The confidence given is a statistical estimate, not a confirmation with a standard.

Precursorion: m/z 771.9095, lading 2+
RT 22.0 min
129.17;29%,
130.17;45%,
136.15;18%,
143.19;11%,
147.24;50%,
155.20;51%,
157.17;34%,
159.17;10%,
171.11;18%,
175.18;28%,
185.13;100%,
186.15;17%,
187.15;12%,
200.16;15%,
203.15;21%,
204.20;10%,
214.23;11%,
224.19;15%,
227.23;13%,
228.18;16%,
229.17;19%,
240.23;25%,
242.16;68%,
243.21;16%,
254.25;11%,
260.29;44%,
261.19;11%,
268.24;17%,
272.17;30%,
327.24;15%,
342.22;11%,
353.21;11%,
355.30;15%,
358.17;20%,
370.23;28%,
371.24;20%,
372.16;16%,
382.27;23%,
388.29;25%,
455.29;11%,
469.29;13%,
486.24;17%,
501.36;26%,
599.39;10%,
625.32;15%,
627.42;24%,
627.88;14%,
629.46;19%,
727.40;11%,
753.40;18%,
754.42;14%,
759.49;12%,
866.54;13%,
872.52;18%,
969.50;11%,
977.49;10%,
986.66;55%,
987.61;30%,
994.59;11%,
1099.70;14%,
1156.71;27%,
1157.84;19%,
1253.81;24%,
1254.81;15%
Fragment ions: 147.24 y1 +K, 260.29 y2 +I, 388.29 y3 +Q, 501.36 y4 +L, 629.46 y5 +Q, 872.52 y7 +NE, 986.66 y8 +N, 1099.70 y9 +I, 1156.71 y10 +G, 1253.81 y11 +P, 627.42 y11++, 203.15 b2 +TT, 129.17 y1-H2O, 130.17 y1-NH3, 242.16 y2-H2O, 185.13 b2-H2O, 272.17 b3-H2O, 175.18 a2, 370.23 y3-H2O or b4-NH3, 987.61 y8 iso1, 1157.84 y10 iso1, 1254.81 y11 iso1
First choice: TTSPGINNEQLQIK [0.99]
Mods: none | Monoisotopic mass: 1541.8049 Da | Source protein: RING-type E3 ubiquitin transferase (100576667, A0A7M7GXW9)

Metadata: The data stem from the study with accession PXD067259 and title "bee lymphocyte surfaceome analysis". The sample was obtained from Apis mellifera. Sample details: material: hemocytes; extract: cell-surface tryptic shaving peptides. Proteins were cut into peptides with trypsin. The peptide ions were fragmented by HCD; the mass spectrometer was Orbitrap Exploris 240. MS2 resolution: low (0.5 m/z tolerance).